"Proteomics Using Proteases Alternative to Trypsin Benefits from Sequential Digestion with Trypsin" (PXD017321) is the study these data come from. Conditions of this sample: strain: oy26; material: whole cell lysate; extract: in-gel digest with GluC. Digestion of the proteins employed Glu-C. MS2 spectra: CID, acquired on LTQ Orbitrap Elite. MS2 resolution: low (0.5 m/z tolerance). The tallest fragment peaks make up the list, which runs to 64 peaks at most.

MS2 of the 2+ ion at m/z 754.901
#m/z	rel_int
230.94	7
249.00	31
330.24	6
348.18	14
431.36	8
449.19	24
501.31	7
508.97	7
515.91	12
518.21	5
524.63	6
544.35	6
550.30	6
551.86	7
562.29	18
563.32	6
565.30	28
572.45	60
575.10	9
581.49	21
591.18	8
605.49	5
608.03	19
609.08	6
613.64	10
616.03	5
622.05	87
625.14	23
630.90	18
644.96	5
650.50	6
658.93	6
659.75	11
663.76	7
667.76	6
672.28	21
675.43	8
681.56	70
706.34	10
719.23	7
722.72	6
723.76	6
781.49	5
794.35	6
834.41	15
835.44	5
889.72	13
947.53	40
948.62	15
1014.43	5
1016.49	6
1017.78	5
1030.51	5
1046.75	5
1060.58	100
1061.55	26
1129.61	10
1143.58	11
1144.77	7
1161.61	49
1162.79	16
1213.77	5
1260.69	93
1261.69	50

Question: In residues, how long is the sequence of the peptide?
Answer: The peptide has 13 residues.

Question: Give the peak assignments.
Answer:
m/z 1060.58: b9
m/z 1260.69: b11
m/z 681.56: b12++
m/z 1261.69: b11 iso1
m/z 1161.61: b10
m/z 947.53: b8
m/z 249.00: y2
m/z 1061.55: b9 iso1
m/z 449.19: y4
m/z 581.49: b10++
m/z 630.90: b11++
m/z 562.29: y5
m/z 1162.79: b10 iso1
m/z 834.41: b7
m/z 948.62: b8 iso1
m/z 348.18: y3
m/z 1143.58: b10-H2O
m/z 706.34: b6
m/z 675.43: y6
m/z 1144.77: b10-H2O iso1
m/z 544.35: y5-H2O
m/z 330.24: y3-H2O
m/z 563.32: y5 iso1
m/z 550.30: b5
m/z 835.44: b7 iso1

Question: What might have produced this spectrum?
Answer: AYDLSRQLLTVTE - 0.99

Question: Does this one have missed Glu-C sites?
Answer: There are none.

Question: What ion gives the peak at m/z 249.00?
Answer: m/z 249.00 is identified as y2, representing the last 2 residues (TE), charge 1+.

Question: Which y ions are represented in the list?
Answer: y2, y3, y4, y5 and y6.